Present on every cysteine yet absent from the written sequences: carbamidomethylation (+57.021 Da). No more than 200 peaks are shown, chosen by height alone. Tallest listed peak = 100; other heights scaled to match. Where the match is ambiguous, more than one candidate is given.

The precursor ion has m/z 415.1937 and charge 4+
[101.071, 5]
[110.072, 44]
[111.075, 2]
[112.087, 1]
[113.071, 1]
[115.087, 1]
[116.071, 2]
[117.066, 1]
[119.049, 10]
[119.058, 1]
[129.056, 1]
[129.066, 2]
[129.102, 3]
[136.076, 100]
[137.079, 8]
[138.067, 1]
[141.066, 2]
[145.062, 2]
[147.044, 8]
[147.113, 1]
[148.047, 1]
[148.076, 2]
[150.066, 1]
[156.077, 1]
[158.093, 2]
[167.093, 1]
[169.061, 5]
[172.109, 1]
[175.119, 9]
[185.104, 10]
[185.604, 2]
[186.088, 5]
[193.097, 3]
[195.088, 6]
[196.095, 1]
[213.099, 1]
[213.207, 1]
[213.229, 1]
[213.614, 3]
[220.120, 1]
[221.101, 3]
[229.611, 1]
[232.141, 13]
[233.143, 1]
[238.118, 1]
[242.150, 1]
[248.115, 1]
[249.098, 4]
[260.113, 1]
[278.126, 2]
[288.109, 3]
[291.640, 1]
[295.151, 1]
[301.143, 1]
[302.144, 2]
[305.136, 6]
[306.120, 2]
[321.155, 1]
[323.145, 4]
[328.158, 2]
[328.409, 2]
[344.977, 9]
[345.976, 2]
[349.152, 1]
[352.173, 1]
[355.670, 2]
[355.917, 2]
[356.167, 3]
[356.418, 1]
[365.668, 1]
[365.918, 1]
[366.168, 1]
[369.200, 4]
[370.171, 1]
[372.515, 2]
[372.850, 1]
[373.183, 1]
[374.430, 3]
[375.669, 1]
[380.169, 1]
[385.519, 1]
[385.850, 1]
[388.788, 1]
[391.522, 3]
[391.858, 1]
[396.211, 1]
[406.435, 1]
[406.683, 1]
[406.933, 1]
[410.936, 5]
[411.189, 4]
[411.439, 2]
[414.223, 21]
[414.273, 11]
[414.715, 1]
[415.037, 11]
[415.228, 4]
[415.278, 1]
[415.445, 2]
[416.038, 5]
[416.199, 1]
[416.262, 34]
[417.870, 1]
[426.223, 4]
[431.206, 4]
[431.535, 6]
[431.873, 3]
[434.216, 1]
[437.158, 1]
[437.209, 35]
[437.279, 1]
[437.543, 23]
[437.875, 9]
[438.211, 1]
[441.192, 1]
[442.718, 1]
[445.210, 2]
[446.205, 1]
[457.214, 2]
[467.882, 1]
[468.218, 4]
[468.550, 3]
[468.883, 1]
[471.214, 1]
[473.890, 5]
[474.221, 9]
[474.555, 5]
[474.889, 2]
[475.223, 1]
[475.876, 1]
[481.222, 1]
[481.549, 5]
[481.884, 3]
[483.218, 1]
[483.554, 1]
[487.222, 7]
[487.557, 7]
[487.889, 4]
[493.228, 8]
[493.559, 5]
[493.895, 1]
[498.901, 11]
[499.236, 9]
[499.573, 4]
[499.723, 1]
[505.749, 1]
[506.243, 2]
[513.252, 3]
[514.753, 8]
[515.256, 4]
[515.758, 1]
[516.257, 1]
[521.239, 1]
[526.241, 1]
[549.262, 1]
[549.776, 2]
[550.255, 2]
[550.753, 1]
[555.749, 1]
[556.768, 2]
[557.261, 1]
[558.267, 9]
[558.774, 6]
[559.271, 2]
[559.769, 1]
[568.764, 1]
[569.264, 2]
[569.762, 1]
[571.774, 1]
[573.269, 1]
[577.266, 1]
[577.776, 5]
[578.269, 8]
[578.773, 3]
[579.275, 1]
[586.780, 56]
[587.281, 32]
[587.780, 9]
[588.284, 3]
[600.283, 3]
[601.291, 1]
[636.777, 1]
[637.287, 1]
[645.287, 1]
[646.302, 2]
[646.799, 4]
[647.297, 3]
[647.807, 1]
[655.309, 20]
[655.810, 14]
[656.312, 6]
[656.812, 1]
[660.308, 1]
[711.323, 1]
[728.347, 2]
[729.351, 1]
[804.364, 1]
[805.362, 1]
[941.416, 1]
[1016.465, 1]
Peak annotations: y1 175.119; y2 232.141; y3 369.200; y3++ 185.104; y4 426.223; y4++ 213.614; y5 513.252; y6 600.283; y7 728.347; y10++ 514.753; y11++ 558.267; y11+++ 372.515; y12++ 586.780; y12+++ 391.522; y13++ 655.309; y13+++ 437.209; y13++++ 328.158; y15+++ 498.901; y15++++ 374.430; b3 349.152; b13++ 645.287; y1-NH3 158.093; y3-NH3 352.173; y6-H2O++ 291.640; y7-NH3 711.323; y7-H2O++ 355.670; y7-NH3++ 356.167; y8-NH3++ 434.216; y10-H2O++ 505.749; y10-NH3++ 506.243; y11-H2O++ 549.262; y12-H2O++ 577.776; y12-NH3++ 578.269; y13-H2O++ 646.302; y13-NH3++ 646.799; b13-NH3++ 636.777; a2 193.097; a3 321.155; prec-NH3++++ 410.936; GS-CO internal 117.066; GS internal 145.062; HG-CO internal 167.093; GQ internal 186.088; HG internal 195.088; GQH internal 323.145; GQHG internal 380.169; imm(Q) 101.071; imm(H) 110.072; imm(R-NH3) 112.087; imm(Y) 136.076; imm(H) M+1 111.075; imm(Y) M+1 137.079; y3++ M+1 185.604; y2 M+1 233.143; y13++++ M+1 328.409; y11+++ M+1 372.850; y11+++ M+2 373.183; y12+++ M+1 391.858; prec-NH3++++ M+1 411.189; prec-NH3++++ M+2 411.439; y13+++ M+1 437.543; y13+++ M+2 437.875; y13+++ M+3 438.211; y15+++ M+1 499.236; y15+++ M+2 499.573; y10++ M+1 515.256; y10++ M+2 515.758; y10++ M+3 516.257; y11++ M+1 558.774; y11++ M+2 559.271; y11++ M+3 559.769; y12-NH3++ M+1 578.773; y12-NH3++ M+2 579.275; y12++ M+1 587.281; y12++ M+2 587.780; y12++ M+3 588.284; y6 M+1 601.291; y13-NH3++ M+1 647.297; y13++ M+1 655.810; y13++ M+2 656.312; y13++ M+3 656.812; y7 M+1 729.351
Rank 1: YGQHGSGSRQSSGHGR
Chance of being right: 99%
Also possible: none
PTMs: none; Calculated monoisotopic mass: 1656.7465 Da; Share of listed intensity explained: 66%; Backbone bonds with an ion: 12 of 15; Species: Homo sapiens; Precursor neutral mass: 1656.746 Da; Order not shown by the fragments: G2-Q3, G7-R9

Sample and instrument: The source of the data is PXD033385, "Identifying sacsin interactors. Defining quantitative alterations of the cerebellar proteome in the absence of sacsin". The study covers Homo sapiens and Mus musculus. Proteins were digested with trypsin. The experiment used HCD for fragmentation.